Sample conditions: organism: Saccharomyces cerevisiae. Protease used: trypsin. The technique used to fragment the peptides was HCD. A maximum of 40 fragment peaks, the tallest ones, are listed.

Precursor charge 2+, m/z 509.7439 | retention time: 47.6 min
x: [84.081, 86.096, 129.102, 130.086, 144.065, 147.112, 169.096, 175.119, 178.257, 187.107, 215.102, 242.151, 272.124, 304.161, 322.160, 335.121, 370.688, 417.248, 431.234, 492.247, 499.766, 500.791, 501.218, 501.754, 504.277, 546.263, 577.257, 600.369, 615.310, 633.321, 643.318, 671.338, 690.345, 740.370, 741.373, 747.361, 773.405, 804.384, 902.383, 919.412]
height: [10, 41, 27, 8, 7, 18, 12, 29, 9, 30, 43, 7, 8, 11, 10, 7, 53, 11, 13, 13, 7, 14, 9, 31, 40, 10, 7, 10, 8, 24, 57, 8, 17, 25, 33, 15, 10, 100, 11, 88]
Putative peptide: VN[Deamidated]GNESLER
Confidence: very high
Alternative assignments: none close
Modifications: deamidation on N2
Theoretical neutral mass: 1017.4727 Da
Fragment matches:
* 175.119 = y1
* 304.161 = y2
* 417.248 = y3
* 504.277 = y4
* 633.321 = y5
* 747.361 = y6
* 804.384 = y7
* 919.412 = y8
* 215.102 = b2
* 272.124 = b3
* 615.310 = y5-H2O
* 902.383 = y8-NH3
* 187.107 = a2
* 86.096 = imm(L/I)